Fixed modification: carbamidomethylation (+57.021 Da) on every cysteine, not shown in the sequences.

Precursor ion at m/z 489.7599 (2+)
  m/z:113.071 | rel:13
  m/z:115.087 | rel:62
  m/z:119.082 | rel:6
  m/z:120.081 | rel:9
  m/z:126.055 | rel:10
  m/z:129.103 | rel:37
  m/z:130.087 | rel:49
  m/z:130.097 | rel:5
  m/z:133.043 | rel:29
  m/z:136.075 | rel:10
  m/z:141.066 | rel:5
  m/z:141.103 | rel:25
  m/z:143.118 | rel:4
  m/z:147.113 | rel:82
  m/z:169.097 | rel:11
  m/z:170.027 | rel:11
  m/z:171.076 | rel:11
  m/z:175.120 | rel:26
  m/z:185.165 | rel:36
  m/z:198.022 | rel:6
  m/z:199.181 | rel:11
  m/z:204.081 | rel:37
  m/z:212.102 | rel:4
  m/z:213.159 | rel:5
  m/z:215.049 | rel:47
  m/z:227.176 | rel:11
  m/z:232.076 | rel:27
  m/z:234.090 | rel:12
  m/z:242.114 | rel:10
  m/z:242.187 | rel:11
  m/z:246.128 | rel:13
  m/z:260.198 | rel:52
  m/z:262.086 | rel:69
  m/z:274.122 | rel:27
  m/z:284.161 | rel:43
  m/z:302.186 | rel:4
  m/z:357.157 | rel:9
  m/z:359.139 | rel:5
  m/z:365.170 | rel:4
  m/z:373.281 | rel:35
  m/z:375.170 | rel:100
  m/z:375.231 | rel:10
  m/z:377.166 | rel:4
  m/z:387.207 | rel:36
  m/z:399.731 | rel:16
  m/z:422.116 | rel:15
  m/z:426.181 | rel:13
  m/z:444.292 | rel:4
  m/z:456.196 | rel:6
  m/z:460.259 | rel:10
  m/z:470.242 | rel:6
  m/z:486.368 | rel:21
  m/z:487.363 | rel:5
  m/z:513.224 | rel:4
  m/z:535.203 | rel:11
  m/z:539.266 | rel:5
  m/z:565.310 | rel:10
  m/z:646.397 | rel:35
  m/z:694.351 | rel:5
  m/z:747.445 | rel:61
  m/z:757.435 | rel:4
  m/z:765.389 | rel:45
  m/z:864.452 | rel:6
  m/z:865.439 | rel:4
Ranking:
- ACTCLLLK (near certain)
Monoisotopic mass: 977.5038 Da
Error: +1.5 ppm
Taxon: Phaeodactylum tricornutum
Ion assignments:
  375.17 internal TCL
  147.11 y1
  747.45 y6
  260.20 y2
  130.09 y1-17
  204.08 a2
  129.10 y1-18
  387.21 internal CLL
  373.28 y3
  646.40 y5
  133.04 C(cam) immonium
  232.08 b2
  486.37 y4
  422.12 internal CTC
  242.19 y2-18
  535.20 internal CTCL

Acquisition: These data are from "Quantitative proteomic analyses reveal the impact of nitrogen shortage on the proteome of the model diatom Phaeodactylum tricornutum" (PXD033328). Derived from Phaeodactylum tricornutum. The enzyme used for digestion was trypsin. Spectra were acquired by HCD fragmentation; the instrument was Q Exactive HF.